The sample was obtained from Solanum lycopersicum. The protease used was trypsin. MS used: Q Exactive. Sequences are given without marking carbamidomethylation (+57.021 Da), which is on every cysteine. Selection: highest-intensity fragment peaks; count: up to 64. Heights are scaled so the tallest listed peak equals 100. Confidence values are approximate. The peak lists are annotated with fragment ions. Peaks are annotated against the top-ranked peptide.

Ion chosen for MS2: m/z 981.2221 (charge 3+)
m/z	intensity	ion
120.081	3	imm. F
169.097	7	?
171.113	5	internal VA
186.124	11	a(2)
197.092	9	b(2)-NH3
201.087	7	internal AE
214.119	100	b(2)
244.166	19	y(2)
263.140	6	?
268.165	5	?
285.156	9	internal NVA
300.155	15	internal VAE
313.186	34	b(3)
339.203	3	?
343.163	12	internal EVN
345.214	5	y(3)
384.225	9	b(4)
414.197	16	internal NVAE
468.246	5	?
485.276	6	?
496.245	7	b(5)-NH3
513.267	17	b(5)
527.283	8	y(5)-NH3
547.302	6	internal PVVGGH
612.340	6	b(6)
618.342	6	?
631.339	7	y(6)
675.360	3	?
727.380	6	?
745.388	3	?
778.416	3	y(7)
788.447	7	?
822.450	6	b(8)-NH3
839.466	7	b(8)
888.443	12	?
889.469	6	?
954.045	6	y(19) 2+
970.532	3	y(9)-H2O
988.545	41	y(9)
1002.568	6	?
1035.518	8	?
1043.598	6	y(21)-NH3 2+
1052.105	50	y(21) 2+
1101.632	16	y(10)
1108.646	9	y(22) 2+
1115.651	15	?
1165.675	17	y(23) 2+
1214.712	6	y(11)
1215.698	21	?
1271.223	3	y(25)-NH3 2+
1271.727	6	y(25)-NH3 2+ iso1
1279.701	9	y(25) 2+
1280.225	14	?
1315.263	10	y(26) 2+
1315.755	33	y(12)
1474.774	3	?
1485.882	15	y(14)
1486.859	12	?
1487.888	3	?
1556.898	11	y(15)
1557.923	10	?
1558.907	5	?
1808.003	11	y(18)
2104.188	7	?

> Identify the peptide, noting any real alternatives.
VNVAEVNLPVVGGHAGITILPLFSQATPK (0.99)

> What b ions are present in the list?
b2, b3, b4, b5, b6 and b8.

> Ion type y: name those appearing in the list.
y2, y3, y6, y7, y9, y10, y11, y12, y14, y15, y18, y19, y21, y22, y23, y25 and y26.